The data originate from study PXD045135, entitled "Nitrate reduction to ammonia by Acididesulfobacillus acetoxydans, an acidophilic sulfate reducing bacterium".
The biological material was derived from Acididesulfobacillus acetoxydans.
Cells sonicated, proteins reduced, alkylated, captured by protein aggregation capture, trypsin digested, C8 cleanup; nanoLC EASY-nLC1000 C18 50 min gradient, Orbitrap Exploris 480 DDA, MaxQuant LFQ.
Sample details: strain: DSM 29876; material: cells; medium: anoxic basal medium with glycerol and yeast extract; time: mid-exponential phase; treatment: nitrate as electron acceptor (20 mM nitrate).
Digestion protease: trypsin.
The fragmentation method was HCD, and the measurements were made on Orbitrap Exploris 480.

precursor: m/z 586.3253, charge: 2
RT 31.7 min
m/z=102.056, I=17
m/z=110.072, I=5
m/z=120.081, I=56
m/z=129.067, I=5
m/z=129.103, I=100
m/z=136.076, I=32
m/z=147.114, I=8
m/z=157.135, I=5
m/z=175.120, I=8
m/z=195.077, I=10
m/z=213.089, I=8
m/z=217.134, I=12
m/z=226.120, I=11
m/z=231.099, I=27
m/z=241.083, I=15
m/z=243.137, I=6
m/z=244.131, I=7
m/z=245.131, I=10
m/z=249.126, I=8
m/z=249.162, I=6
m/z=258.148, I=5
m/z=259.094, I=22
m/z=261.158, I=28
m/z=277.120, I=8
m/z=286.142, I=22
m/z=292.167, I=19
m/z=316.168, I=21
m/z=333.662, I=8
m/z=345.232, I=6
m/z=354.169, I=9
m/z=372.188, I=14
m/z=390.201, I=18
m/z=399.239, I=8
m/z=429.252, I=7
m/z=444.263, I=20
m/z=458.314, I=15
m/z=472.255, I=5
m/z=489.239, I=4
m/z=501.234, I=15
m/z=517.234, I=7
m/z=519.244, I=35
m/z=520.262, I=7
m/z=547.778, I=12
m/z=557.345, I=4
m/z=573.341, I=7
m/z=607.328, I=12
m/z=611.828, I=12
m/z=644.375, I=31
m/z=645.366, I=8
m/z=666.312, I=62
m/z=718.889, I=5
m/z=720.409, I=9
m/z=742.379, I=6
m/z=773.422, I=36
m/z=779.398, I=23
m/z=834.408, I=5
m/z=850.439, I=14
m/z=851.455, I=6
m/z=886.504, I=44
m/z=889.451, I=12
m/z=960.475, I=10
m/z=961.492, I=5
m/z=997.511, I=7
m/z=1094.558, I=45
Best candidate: DGILEADGLLR (confidence 99%)
PTMs: none
Chemical formula: C50H86N14O18
Calculated monoisotopic mass: 1170.6245 Da
Explained intensity: 18%
Bond coverage: 6 of 10
Measured neutral mass: 1170.636 Da
What each peak is: imm E 102.06, y1 175.12, a3 258.15, b3 286.14, y4 458.31, y5 573.34, y6 644.38, y7 773.42, y8 886.50
Probable second peptide in the scan: EEIYKPFALFEENK, 3+, precursor 586.30. Ions: y1 147.11, b2 259.09, y2 261.16, y3 390.20, y4 519.24, y5 666.31, y6 779.40, y7 850.44, y8 997.51, y9 1094.56